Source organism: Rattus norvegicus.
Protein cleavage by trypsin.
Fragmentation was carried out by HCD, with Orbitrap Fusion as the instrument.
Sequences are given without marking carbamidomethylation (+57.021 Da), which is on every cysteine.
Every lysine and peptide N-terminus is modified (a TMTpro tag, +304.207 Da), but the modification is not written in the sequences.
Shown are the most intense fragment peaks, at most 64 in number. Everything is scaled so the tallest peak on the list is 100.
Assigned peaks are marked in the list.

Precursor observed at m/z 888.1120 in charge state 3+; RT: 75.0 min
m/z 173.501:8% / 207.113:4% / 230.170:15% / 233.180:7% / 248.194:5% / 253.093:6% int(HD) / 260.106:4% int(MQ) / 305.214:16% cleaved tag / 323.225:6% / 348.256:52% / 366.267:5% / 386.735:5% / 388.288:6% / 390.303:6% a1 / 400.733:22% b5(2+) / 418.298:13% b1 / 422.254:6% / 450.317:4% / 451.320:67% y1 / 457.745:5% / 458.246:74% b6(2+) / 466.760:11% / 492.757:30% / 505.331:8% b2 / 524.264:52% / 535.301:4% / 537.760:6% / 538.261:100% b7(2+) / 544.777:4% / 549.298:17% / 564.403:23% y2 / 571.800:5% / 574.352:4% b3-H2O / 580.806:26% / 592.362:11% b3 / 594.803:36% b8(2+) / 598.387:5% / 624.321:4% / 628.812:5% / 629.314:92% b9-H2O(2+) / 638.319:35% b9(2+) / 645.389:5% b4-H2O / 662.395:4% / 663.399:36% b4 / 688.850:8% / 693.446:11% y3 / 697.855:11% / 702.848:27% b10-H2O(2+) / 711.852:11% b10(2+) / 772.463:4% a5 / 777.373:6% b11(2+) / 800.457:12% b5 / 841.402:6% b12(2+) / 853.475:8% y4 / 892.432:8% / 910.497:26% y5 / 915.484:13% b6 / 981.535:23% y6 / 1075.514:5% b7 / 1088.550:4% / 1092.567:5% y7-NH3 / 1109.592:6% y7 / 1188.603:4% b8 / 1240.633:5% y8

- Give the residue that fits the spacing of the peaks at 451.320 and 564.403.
  Spacing 113.083 -> leucine or isoleucine (L/I), residue mass 113.084.

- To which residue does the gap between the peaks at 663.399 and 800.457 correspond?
  The residue mass of histidine (H) is 137.059, which matches the gap of 137.058.

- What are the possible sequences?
  #1 ISSAHDCISFMQAGCELK | very high, 99%